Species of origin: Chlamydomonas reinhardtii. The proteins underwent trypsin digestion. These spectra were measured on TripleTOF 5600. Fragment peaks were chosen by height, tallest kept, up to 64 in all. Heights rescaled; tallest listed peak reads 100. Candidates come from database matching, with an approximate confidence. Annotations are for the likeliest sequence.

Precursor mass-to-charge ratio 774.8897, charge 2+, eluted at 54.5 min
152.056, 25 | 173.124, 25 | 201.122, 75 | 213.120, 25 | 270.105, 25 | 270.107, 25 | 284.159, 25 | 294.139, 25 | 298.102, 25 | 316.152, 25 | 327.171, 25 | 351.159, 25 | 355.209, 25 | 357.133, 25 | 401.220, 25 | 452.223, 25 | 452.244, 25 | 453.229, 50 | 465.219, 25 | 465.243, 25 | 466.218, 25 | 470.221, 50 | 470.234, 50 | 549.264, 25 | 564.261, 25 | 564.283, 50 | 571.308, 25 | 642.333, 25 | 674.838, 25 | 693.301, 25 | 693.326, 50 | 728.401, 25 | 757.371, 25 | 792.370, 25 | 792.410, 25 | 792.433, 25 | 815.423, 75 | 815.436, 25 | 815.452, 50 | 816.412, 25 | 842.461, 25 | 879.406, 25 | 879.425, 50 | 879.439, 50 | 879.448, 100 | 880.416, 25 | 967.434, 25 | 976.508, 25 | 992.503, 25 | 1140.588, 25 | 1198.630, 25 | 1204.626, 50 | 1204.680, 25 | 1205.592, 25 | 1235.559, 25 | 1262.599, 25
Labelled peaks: 201.12 is b2, 327.17 is b4-H2O, 465.22 is y4, 564.28 is y5, 693.33 is y6, 757.37 is b8, 815.42 is y8-CH4SO, 879.43 is y8, 992.50 is y9, 1140.59 is y11-CH4SO
Possible identities:
  VTSGPDLSVEVNGM(ox)K (prob. 99%)
Modified residues: oxidation on M14 | Molecular formula: C64H109N17O25S | Theoretical neutral mass: 1547.7501 Da | Mass error: +9.5 ppm | Matched intensity: 24% | Backbone bonds with an ion: 7 of 14 | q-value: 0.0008 | Protein: dihydropyrimidine dehydrogenase (NADP(+)) (CHLRE_13g578750v5, A0A2K3D064) | Protein positions: 55-69 | Taxon: Chlamydomonas reinhardtii | Neutral mass: 1547.765 Da | Residues the ladder does not order: V1-T2, S3-D6, N12-K15